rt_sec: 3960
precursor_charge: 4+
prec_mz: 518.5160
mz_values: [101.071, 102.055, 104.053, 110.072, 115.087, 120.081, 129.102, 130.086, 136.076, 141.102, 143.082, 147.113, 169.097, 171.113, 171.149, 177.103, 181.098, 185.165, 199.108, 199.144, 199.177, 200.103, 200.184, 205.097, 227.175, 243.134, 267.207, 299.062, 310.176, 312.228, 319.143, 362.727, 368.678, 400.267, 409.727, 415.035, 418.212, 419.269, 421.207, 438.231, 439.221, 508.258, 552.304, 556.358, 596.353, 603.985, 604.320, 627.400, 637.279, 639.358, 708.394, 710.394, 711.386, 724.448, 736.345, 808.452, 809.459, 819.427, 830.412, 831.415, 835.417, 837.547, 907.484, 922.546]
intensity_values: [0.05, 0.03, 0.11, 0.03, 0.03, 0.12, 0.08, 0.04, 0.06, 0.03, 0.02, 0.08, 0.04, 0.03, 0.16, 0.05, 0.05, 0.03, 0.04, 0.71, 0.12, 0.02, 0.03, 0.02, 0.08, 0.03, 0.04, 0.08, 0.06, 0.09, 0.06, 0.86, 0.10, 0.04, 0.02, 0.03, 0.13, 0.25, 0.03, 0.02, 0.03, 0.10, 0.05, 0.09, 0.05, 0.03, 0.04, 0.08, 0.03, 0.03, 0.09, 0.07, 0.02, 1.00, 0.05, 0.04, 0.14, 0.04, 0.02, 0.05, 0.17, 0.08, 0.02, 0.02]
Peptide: NRHNDVVPTMAQGVLEYK
Posterior probability: 0.50
Other contenders: NRHNDVVPTMAQGVIEYK 0.50
Precursor neutral mass: 2070.035 Da
Labelled peaks, assuming the first:
- 101.071: imm. Q
- 102.055: imm. E
- 104.053: imm. M
- 110.072: imm. H
- 129.102: y1-18
- 130.086: y1-17
- 136.076: imm. Y
- 147.113: y1
- 310.176: y2
- 319.143: b5(2+)
- 368.678: b6(2+)
- 409.727: y7-18(2+)
- 418.212: b7(2+)
- 421.207: y3-18
- 439.221: y3
- 508.258: b9-18(2+)
- 552.304: y4
- 637.279: b5
- 708.394: y6
- 736.345: b6
- 819.427: y7-17
- 835.417: b7
- 907.484: y8

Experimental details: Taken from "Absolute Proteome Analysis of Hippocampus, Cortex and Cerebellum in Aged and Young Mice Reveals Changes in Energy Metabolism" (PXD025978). The sample analysed here came from Mus musculus. Sample details: strain: C57BL/10J; extract: SDS lysate, MED FASP LysC and trypsin digest. The protein sample was treated with trypsin for digestion. Spectra were acquired by HCD fragmentation; the instrument was Q Exactive HF.